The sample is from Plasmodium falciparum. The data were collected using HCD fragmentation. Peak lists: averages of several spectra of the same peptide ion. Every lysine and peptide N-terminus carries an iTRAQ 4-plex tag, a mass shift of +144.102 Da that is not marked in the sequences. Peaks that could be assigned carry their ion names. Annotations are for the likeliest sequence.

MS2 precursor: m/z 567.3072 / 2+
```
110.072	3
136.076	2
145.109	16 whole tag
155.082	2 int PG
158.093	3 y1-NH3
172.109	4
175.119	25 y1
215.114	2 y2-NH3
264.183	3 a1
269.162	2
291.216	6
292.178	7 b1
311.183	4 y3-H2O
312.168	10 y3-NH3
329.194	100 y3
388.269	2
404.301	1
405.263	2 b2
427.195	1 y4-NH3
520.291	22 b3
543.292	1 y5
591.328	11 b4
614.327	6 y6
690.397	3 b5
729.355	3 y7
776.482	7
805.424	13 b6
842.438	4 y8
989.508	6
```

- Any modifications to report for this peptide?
  No modifications to list.

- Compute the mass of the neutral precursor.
  That works out to 1132.600 Da: (m/z − 1.00728) × 2.

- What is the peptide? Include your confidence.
  FLDAVDPGR
Match confidence: near certain